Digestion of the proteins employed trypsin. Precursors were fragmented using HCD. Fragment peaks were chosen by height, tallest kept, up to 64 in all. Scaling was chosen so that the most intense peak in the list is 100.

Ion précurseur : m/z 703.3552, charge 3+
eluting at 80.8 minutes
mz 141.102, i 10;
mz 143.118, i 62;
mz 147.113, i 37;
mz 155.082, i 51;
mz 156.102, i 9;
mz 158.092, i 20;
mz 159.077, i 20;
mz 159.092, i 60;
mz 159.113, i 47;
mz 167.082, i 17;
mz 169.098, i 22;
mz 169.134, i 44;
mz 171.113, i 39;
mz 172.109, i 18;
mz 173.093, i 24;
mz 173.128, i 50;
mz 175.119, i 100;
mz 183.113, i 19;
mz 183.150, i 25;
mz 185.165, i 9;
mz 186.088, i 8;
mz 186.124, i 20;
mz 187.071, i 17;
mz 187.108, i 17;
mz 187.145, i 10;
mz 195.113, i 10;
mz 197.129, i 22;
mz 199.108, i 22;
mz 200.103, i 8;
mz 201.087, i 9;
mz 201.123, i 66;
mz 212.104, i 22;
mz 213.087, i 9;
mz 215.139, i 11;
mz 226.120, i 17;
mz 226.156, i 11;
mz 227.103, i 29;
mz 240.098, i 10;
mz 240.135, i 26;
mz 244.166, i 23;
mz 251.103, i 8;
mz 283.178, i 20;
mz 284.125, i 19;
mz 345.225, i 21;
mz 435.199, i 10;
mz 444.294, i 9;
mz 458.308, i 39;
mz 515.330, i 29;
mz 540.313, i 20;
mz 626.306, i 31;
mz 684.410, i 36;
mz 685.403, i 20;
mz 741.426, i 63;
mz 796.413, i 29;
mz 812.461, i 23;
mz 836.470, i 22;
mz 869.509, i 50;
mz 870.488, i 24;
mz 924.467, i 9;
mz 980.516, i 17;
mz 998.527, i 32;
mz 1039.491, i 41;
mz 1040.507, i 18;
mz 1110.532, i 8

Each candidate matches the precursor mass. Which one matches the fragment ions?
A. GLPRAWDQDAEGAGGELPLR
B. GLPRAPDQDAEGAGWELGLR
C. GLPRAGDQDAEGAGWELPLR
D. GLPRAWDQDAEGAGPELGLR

It's D: GLPRAWDQDAEGAGPELGLR. Totals of matched b and y ions: 10 for A, 4 for B, 5 for C and 12 for D.

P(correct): 99%
Fragment assignments: a2 (143.118) | y1-NH3 (158.092) | imm W (159.092) | b2 (171.113) | y1 (175.119) | internal-GAG (186.088) | internal-AGP (226.120) | internal-GPE (284.125) | y3 (345.225) | y4 (458.308) | internal-PRAWD (626.306) | y6 (684.410) | y7 (741.426) | b7 (796.413) | y8 (812.461) | b8 (924.467) | y10-H2O (980.516) | y10 (998.527) | b9 (1039.491) | b10 (1110.532)